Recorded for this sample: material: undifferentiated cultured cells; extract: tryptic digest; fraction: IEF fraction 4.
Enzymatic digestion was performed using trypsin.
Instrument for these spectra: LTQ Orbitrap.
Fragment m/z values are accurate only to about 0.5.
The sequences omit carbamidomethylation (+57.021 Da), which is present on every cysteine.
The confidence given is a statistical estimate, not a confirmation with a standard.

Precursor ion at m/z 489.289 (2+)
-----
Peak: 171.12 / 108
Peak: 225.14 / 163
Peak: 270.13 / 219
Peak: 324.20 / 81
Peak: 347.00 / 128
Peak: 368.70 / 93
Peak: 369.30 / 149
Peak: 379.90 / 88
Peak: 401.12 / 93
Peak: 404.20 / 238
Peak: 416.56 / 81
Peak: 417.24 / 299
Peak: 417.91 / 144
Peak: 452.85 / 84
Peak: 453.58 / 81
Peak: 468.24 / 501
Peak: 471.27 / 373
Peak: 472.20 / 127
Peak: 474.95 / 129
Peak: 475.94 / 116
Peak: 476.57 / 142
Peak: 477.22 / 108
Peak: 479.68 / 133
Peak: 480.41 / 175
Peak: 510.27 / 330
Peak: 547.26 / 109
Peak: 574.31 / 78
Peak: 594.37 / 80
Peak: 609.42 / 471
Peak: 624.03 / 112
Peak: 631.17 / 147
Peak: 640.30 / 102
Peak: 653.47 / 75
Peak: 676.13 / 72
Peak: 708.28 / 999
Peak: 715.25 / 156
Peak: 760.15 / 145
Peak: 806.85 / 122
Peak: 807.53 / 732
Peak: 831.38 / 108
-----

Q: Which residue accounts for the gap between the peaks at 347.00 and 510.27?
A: Between the peaks lies a gap of 163.27, matching tyrosine (Y), for which the residue mass is 163.06.

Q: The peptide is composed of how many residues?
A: A total of 9 residues.

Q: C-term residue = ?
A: K (lysine).

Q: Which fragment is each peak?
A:
- 171.12: b2
- 270.13: b3
- 347.00: y3
- 369.30: b4
- 404.20: y7^2+
- 468.24: b5
- 480.41: parent-H2O^2+
- 510.27: y4
- 609.42: y5
- 631.17: b6
- 708.28: y6
- 807.53: y7
- 831.38: b8

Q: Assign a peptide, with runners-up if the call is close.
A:
1. GIVVVYEAK: 99%

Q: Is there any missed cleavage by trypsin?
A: No, none.

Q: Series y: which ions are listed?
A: y3, y4, y5, y6 and y7.